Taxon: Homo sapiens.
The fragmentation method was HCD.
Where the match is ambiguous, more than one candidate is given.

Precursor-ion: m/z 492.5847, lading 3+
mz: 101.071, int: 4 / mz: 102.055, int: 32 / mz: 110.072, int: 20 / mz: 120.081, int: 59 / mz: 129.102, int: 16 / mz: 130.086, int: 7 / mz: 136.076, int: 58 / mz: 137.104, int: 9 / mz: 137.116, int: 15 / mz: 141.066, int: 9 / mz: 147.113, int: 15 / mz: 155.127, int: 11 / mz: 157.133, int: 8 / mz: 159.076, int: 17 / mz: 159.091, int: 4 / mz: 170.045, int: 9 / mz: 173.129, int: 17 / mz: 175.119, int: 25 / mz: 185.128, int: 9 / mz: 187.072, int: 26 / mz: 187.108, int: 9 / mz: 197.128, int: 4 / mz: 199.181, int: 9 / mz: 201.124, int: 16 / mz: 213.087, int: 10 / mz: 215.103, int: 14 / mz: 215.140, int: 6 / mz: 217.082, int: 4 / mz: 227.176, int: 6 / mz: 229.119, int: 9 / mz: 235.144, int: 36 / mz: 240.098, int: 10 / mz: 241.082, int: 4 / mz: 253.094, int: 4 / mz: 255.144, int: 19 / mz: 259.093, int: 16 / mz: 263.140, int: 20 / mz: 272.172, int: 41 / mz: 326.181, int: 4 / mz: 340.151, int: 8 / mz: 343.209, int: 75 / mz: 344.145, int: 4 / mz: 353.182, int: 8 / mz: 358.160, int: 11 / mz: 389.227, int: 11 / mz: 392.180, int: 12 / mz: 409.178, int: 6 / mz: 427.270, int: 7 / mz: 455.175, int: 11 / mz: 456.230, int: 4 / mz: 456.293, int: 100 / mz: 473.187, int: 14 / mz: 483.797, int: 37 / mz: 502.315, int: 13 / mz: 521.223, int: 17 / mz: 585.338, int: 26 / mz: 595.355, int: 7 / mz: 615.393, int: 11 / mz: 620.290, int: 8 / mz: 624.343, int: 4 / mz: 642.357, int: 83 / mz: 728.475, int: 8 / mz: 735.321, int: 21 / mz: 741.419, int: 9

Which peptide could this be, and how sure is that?
YVEEVDVGEIAPR (prob. 0.99)

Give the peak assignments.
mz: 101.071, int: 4 none / mz: 102.055, int: 32 imm E / mz: 110.072, int: 20 none / mz: 120.081, int: 59 none / mz: 129.102, int: 16 none / mz: 130.086, int: 7 none / mz: 136.076, int: 58 imm Y / mz: 137.104, int: 9 none / mz: 137.116, int: 15 none / mz: 141.066, int: 9 none / mz: 147.113, int: 15 none / mz: 155.127, int: 11 none / mz: 157.133, int: 8 IA-CO internal / mz: 159.076, int: 17 GE-CO internal / mz: 159.091, int: 4 none / mz: 170.045, int: 9 none / mz: 173.129, int: 17 none / mz: 175.119, int: 25 y1 / mz: 185.128, int: 9 IA internal / mz: 187.072, int: 26 GE internal / mz: 187.108, int: 9 VD-CO internal / mz: 197.128, int: 4 none / mz: 199.181, int: 9 none / mz: 201.124, int: 16 VE-CO internal / mz: 213.087, int: 10 none / mz: 215.103, int: 14 VD internal / mz: 215.140, int: 6 none / mz: 217.082, int: 4 none / mz: 227.176, int: 6 none / mz: 229.119, int: 9 VE internal / mz: 235.144, int: 36 a2 / mz: 240.098, int: 10 none / mz: 241.082, int: 4 EE-H2O internal / mz: 253.094, int: 4 none / mz: 255.144, int: 19 y2-NH3 / mz: 259.093, int: 16 EE internal / mz: 263.140, int: 20 b2 / mz: 272.172, int: 41 y2 / mz: 326.181, int: 4 y3-NH3 / mz: 340.151, int: 8 VEE-H2O internal / mz: 343.209, int: 75 y3 / mz: 344.145, int: 4 EVD internal / mz: 353.182, int: 8 none / mz: 358.160, int: 11 VEE internal / mz: 389.227, int: 11 none / mz: 392.180, int: 12 b3 / mz: 409.178, int: 6 none / mz: 427.270, int: 7 none / mz: 455.175, int: 11 none / mz: 456.230, int: 4 none / mz: 456.293, int: 100 y4 / mz: 473.187, int: 14 EEVD internal / mz: 483.797, int: 37 none / mz: 502.315, int: 13 none / mz: 521.223, int: 17 b4 / mz: 585.338, int: 26 y5 / mz: 595.355, int: 7 none / mz: 615.393, int: 11 none / mz: 620.290, int: 8 b5 / mz: 624.343, int: 4 y6-H2O / mz: 642.357, int: 83 y6 / mz: 728.475, int: 8 none / mz: 735.321, int: 21 b6 / mz: 741.419, int: 9 y7